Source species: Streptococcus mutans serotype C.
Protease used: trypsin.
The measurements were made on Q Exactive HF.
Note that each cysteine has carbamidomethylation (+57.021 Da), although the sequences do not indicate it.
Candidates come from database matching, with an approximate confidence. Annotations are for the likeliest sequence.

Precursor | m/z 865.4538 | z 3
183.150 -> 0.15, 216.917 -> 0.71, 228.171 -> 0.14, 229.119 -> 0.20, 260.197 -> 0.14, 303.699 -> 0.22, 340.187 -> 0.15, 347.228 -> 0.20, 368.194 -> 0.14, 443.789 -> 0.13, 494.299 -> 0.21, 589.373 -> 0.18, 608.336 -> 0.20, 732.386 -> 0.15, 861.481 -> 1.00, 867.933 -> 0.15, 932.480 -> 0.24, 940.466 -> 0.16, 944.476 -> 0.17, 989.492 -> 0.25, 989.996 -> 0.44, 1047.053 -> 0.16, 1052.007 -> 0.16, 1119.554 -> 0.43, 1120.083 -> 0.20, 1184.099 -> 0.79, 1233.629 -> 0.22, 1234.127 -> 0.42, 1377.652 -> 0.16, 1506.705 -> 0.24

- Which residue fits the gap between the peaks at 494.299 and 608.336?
  The match is asparagine (N): gap 114.037, residue mass 114.043.

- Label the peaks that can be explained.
  228.171 → b2+
229.119 → int VE
260.197 → y2+
340.187 → b3-NH3+
347.228 → y3+
368.194 → int PGVN
494.299 → y4+
608.336 → y5+
732.386 → b6+
861.481 → y8+
944.476 → b17++
989.492 → y18++
989.996 → y18++ iso1
1119.554 → y20++
1184.099 → y21++
1233.629 → y22++
1234.127 → y22++ iso1

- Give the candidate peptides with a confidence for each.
  #1 KVEFLDTTLRDGEQTPGVNFSIK (0.99)